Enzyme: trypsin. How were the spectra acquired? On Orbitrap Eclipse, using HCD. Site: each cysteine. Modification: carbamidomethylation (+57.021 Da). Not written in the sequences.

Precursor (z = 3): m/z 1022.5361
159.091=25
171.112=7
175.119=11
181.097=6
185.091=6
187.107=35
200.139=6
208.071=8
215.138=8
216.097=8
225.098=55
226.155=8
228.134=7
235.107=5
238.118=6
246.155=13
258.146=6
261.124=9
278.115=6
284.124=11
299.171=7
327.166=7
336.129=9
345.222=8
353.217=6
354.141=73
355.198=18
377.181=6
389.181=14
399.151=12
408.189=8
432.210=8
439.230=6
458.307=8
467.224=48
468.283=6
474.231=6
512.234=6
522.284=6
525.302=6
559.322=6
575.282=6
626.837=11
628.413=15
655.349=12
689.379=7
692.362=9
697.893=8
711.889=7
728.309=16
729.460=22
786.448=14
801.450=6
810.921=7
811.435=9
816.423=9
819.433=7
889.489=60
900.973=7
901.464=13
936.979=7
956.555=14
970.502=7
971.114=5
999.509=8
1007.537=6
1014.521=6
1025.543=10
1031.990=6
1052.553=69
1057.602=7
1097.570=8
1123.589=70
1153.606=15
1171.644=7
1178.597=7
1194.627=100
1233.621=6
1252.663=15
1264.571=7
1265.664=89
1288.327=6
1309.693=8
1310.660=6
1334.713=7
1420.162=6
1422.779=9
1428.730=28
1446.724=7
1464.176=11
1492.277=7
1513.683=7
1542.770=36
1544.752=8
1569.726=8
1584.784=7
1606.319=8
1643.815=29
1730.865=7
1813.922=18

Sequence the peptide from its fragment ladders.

At charge 3+, a precursor m/z of 1022.5361 gives a neutral mass of 3064.586 Da.

Series: y; read from: C-terminus; start: water plus a proton (19.018):
y1 175.119: +156.101 = R
y2 246.155: +71.036 = A
y3 345.222: +99.067 = V
y4 458.307: +113.085 = L/I
y6 628.413: +170.106 = maybe A + V, or G + L/I; order not shown
y7 729.460: +101.047 = T
y8 889.489: +160.029 = C(+57.02)
y9 1052.553: +163.064 = Y
y10 1123.589: +71.036 = A
y11 1194.627: +71.038 = A
y12 1265.664: +71.037 = A
y13 1428.730: +163.066 = Y
y14 1542.770: +114.040 = N
y15 1643.815: +101.045 = T
y17 1813.922: +170.107 = maybe A + V, or G + L/I; order not shown
From the final y ion to the whole peptide (MH+): 1251.67 = a gap of unknown composition

b ladder (N-terminus first), start = proton (1.007):
b2 225.098: +224.091 = maybe H + S; order not shown
b3 354.141: +129.043 = E
b4 467.224: +113.083 = L/I
b 1025.543: +558.319 = a gap of unknown composition
b 1153.606: +128.063 = Q
b 1252.663: +99.057 = V
b 1309.693: +57.030 = G
b 1422.779: +113.086 = L/I

The steps fix <gap 224.091>EL<gap 558.319>QVGLTNYAAAYCT<gap 170.106>LVAR, where a mass stands for residues that they leave open. Read L as L or I.

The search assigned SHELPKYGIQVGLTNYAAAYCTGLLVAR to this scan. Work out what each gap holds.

- SH: calculated 224.091, observed 224.091
- PKYGI: calculated 558.317, observed 558.319
- GL: calculated 170.106, observed 170.106
The peptide's calculated mass is 3064.580 Da.

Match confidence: near certain
Interpreted peaks:
y(1): 175.119
y(2): 246.155
y(3): 345.222
y(4): 458.307
y(6): 628.413
y(7): 729.460
y(8): 889.489
y(9): 1052.553
y(10): 1123.589
y(11): 1194.627
y(12): 1265.664
y(13): 1428.730
y(14): 1542.770
y(15): 1643.815
y(17): 1813.922
b(2): 225.098
b(3): 354.141
b(4): 467.224
b(9): 1025.543
b(10): 1153.606
b(11): 1252.663
b(11)++: 626.837
b(12): 1309.693
b(12)++: 655.349
b(13): 1422.779
b(13)++: 711.889
b(15)++: 819.433
b(16)++: 900.973
y(21)-NH3++: 1097.570
y(22)-H2O++: 1178.597
b(3)-H2O: 336.129
b(15)-NH3++: 810.921
a(4): 439.230
internal GI: 171.112
internal QV-CO: 200.139
internal LT: 215.138
internal TN: 216.097
internal PK: 226.155
internal QV: 228.134
internal YA: 235.107
internal NY: 278.115
internal GIQ: 299.171
internal YAAA: 377.181
internal ELPK: 468.283
internal PKYGI: 559.322